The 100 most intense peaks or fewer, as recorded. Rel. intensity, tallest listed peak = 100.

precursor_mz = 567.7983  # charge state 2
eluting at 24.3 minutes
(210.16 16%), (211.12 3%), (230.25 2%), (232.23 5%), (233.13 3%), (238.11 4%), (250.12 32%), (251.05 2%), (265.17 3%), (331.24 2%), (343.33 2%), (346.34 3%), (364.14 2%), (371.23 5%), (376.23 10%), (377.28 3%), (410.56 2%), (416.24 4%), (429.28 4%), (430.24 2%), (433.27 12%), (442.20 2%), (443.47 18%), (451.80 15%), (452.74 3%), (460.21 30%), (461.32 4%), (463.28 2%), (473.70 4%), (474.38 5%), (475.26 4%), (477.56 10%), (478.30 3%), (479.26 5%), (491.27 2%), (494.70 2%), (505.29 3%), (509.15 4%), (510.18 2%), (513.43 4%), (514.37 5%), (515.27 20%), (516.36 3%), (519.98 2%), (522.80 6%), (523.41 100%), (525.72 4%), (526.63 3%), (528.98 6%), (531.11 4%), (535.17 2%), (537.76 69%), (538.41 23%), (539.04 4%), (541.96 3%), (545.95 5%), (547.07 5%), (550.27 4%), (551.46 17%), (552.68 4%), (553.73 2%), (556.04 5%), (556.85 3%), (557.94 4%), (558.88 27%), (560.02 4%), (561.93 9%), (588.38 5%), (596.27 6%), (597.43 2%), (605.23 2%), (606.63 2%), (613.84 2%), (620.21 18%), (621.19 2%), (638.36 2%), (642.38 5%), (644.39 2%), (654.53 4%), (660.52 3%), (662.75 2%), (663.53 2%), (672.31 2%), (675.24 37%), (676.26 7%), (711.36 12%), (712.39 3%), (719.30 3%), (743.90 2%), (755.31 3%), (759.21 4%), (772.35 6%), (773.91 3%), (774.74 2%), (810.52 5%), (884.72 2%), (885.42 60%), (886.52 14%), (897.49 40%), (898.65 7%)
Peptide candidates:
1. (tmt)-SVVC(cam)PIC(cam)A, 95%
Modified residues: a TMT 6/10/11-plex tag on the N-terminus, carbamidomethylation on C4 and carbamidomethylation on C7 | Molecular formula: C45[13C]4H84N11[15N]O14S2 | Calculated monoisotopic mass: 1133.5776 Da | Intensity explained: 31% | From protein: E3 ubiquitin-protein ligase RNF114 (RNF114, Q9Y508) | Position in protein: 170-177 | Taxon: Homo sapiens | Precursor neutral mass: 1133.582 Da | Peptide ends: one end was not made by the enzyme
What each peak is: [(250.12, "y2+"), (460.21, "y4+"), (620.21, "y5+"), (719.30, "y6+"), (416.24, "b2+"), (515.27, "b3+"), (675.24, "b4+"), (772.35, "b5+"), (885.42, "b6+"), (558.88, "parent-H2O++"), (461.32, "y4+ isotope"), (516.36, "b3+ isotope"), (621.19, "y5+ isotope"), (676.26, "b4+ isotope"), (886.52, "b6+ isotope")]

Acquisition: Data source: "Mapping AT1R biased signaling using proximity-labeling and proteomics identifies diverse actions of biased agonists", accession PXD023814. The sample was obtained from Homo sapiens. Conditions of this sample: material: cells (streptavidin-enriched proximity-labeled proteins); genotype: doxycycline-inducible AT1R-APEX overexpression; extract: biotin-streptavidin enrichment; method: TMT multiplexed labeling, Orbitrap. Digestion of the proteins employed trypsin. Fragmentation type: CID. Fragments were measured at unit resolution, so match them within 0.5 m/z.